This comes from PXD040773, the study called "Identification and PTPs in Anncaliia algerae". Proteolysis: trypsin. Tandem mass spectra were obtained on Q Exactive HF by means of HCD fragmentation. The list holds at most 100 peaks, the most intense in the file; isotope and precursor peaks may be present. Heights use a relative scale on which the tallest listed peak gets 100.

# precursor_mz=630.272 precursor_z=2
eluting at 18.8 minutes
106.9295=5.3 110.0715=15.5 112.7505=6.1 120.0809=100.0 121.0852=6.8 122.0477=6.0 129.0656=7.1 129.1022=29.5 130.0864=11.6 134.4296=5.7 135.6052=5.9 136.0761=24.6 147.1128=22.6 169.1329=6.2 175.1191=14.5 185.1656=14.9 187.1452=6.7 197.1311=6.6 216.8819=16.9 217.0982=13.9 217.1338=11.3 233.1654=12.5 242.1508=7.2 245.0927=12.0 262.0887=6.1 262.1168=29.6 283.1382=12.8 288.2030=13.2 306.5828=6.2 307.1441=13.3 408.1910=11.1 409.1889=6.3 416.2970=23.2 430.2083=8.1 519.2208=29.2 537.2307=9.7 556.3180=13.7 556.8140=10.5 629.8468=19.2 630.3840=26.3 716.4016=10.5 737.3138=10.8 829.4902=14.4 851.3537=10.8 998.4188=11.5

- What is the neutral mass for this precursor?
  1258.529 Da, the result of (m/z minus 1.00728) times 2.

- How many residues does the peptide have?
  It contains 10 residues.

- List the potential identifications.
  FNFNAEETC(+57.02)K (99%)

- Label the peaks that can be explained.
  immonium F (120.08) | b2 (262.12) | y1-H2O (129.10) | y4-H2O (519.22) | y1 (147.11) | y2 (307.14) | b2-NH3 (245.09) | y1-NH3 (130.09) | y8 (998.42) | y3 (408.19) | y7 (851.35) | y6 (737.31) | y4 (537.23) | immonium F 13C (121.09) | b3 (409.19)

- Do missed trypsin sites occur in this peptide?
  Zero.

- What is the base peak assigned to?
  m/z 120.0809: immonium F, the immonium ion of phenylalanine.

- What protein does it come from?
  Uncharacterized protein (H312_00474, A0A059F4G8), residues 677 to 686.